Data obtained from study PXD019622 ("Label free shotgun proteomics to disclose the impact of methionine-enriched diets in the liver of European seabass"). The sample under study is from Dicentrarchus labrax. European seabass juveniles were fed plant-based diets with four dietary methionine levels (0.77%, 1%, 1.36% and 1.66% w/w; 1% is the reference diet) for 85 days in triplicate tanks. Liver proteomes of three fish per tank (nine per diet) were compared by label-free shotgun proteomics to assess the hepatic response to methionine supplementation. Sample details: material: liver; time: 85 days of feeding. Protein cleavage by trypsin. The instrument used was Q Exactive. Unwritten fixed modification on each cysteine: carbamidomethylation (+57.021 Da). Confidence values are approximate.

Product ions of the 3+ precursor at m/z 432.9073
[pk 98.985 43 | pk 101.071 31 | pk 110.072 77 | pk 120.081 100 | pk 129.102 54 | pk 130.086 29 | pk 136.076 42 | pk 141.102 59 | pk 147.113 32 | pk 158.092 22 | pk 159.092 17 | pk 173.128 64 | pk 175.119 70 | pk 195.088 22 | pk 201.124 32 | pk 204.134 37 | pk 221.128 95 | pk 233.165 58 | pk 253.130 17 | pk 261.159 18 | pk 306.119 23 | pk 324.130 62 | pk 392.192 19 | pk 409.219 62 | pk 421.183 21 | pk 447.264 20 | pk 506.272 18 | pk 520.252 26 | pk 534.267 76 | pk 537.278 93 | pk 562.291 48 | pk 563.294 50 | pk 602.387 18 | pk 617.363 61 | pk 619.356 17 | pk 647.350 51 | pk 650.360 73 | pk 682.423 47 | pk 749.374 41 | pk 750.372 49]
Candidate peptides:
#1 HGEPLLLQYAR	almost certain, 99%
Modified residues: none | Monoisotopic mass: 1295.6986 Da | Precursor error: +1.1 ppm | Intensity explained: 45%
Fragment matches:
- y(4), 537.278
- imm H, 110.072
- b(5), 534.267
- y(5), 650.360
- y(1), 175.119
- b(3), 324.130
- y(3), 409.219
- b(6), 647.350
- imm Y, 136.076
- imm Q, 101.071
- y(4)-NH3, 520.252
- b(3)-H2O, 306.119
- y(1)-NH3, 158.092
- b(2), 195.088
- b(4), 421.183
- y(3)-NH3, 392.192
- a(5), 506.272
- a(6), 619.356